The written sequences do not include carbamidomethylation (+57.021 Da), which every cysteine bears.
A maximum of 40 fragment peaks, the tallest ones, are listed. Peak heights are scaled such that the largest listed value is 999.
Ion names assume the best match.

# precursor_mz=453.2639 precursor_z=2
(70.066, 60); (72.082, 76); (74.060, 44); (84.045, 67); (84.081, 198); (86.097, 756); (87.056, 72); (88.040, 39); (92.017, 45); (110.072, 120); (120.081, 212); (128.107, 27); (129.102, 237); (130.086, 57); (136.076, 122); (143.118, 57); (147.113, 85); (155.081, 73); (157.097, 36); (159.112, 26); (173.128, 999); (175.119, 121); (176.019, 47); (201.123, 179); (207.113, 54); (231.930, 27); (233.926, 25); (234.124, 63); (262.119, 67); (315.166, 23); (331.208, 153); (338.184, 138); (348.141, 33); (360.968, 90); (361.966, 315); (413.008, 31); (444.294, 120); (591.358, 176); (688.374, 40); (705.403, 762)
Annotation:
  175.119 y1 +R
  331.208 y3 +GV
  444.294 y4 +I
  591.358 y5 +F
  705.403 y6 +N
  201.123 b2 +SI
  315.166 b3 +N
  688.374 y6-NH3
  173.128 a2
  129.102 internal-GV-CO
  157.097 internal-GV
  234.124 internal-NF-CO
  262.119 internal-NF
  72.082 imm V
  86.097 imm L/I
  87.056 imm N
  120.081 imm F
Call: SINFIGVR
ID confidence: 99%
Matched intensity: 70%
Cleavages seen: 5 of 7
Neutral mass: 904.513 Da
Residues whose order the peaks leave open: S1-I2, G6-V7

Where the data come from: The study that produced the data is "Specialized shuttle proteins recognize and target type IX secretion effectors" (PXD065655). The biological source of the sample is Flavobacterium johnsoniae. Conditions of this sample: strain: CJ1827 (streptomycin-resistant derivative of ATCC 17061); material: cell lysate; medium: Casitone Yeast Extract (CYE); extract: anti-GFP co-immunoprecipitation after DSSO cross-linking. The protein sample was treated with trypsin for digestion. MS instrument: Q Exactive Plus. Where isotope peaks gave a fragment's charge, it was converted to its singly charged m/z.